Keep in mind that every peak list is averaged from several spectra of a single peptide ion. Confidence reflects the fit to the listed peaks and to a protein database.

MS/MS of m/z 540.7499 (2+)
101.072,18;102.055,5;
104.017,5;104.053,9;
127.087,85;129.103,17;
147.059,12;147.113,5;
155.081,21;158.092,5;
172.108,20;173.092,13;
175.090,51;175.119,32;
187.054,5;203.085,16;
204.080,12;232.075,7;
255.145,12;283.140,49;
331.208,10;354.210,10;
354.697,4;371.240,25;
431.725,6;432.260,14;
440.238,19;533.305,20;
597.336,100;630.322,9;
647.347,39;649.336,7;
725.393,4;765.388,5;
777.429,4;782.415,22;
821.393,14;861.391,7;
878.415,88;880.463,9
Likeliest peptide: AMGC(+71.04)NTTGVR
Conf.: very high
Close rivals: none found
Modifications: propionamide on C4; Theoretical neutral mass: 1079.4852 Da; Share of listed intensity explained: 38%; Protein's organism: Escherichia coli; Residues whose order the peaks leave open: A1-M2, G8-V9
Fragment matches: 878.415 [y8], 175.090 [a2], 647.347 [y6], 175.119 [y1], 533.305 [y5], 203.085 [b2], 821.393 [y7], 432.260 [y4], 331.208 [y3], 104.053 [imm(M)], 630.322 [y6-17], 861.391 [y8-17], 158.092 [y1-17]

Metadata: The specimen is from Escherichia coli. Precursor fragmentation: HCD.